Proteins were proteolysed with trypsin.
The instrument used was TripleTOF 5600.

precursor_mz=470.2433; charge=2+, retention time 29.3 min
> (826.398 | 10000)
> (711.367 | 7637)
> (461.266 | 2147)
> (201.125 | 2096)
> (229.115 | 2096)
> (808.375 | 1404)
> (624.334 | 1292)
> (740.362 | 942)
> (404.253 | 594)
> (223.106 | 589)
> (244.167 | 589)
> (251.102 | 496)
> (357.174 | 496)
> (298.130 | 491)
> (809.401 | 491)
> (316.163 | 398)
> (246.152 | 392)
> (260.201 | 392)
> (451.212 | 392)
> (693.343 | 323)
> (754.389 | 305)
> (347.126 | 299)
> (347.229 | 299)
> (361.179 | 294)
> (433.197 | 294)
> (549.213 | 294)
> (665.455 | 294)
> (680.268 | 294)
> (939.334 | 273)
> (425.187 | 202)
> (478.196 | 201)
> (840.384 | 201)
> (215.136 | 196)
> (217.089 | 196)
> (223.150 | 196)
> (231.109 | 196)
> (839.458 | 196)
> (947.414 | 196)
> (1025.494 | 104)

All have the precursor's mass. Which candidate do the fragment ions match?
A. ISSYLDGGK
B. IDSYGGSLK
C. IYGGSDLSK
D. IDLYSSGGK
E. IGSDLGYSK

Option B. The b and y ion matches total 3 for A, 8 for B, 2 for C, 3 for D and 1 for E.

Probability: 99%
Identified fragments: 260.20 -> y2 +LK | 347.23 -> y3 +S | 404.25 -> y4 +G | 461.27 -> y5 +G | 624.33 -> y6 +Y | 711.37 -> y7 +S | 826.40 -> y8 +D | 229.12 -> b2 +ID | 693.34 -> y7-H2O | 808.38 -> y8-H2O | 201.13 -> a2 | 223.11 -> internal SY-CO | 251.10 -> internal SY